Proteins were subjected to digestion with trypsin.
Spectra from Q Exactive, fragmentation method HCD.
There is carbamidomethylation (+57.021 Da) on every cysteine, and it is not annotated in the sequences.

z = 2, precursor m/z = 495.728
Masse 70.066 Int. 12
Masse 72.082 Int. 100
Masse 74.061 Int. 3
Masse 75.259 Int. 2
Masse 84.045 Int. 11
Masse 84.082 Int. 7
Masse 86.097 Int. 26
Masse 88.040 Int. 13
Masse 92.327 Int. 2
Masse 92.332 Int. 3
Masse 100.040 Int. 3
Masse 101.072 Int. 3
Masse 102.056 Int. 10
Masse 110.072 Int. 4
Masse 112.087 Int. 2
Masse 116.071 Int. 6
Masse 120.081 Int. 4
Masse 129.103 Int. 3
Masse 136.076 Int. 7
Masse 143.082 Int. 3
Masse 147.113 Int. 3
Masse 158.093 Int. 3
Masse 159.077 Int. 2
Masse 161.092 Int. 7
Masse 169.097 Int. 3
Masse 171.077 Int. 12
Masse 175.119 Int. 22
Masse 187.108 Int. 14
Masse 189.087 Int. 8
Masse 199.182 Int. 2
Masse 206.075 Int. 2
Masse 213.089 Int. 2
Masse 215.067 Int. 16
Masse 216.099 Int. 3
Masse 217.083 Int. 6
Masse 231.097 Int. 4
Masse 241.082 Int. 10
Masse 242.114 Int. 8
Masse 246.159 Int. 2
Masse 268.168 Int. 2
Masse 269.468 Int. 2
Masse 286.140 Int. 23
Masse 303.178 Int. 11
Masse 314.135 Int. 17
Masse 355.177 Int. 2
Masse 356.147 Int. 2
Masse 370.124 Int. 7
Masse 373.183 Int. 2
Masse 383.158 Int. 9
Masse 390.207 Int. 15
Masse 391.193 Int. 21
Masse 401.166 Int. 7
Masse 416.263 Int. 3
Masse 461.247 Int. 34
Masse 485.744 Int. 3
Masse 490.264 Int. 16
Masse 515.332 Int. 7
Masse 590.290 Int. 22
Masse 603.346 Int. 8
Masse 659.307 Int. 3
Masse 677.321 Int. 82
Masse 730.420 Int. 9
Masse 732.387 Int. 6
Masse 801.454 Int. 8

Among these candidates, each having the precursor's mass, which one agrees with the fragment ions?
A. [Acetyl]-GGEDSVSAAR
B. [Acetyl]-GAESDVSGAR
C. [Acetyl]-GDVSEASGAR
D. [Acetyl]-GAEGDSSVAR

Answer: C

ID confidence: 99%
Marked peaks: 72.082 = Imm-V, 677.321 = y7, 461.247 = y5, 286.140 = a3, 175.119 = y1, 590.290 = y6, 314.135 = b3, 215.067 = b2, 390.207 = y4, 187.108 = int. VS, 88.040 = Imm-D, 303.178 = y3, 84.045 = Imm-E-18, 102.056 = Imm-E, 383.158 = b4-18, 189.087 = int. SE-28, 401.166 = b4, 217.083 = int. SE, 659.307 = y7-18, 100.040 = b1, 158.093 = y1-17, 216.099 = int. ASG, 169.097 = int. VS-18, 112.087 = Imm-R-17, 373.183 = y4-17, 246.159 = y2, 159.077 = int. AS